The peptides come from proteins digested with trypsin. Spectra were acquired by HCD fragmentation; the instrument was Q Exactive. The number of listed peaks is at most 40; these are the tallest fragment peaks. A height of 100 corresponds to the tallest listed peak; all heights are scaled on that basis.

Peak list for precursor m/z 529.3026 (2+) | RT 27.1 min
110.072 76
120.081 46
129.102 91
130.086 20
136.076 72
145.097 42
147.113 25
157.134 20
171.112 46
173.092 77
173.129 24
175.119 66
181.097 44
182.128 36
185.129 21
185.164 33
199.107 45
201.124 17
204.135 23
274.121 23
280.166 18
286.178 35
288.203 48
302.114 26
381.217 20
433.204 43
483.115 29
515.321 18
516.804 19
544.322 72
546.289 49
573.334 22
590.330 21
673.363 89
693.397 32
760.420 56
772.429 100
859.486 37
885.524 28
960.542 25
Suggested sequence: PTVTIIGGDGK
How sure: 0.99
Modified residues: none
Elemental formula: C46H80N12O16
Intensity explained: 33%
Cleavages seen: 7 of 10
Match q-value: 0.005
Precursor neutral mass: 1056.591 Da
Residues the ladder does not order: T4-I5, G7-D9
Explained peaks: y1-H2O at 129.10, y8 at 760.42, y6 at 546.29, a2 at 171.11, b2 at 199.11, b2-H2O at 181.10, y5 at 433.20, y9 at 859.49, y10 at 960.54, y1 at 147.11, y2 at 204.14, b4-H2O at 381.22, y1-NH3 at 130.09, b3-H2O at 280.17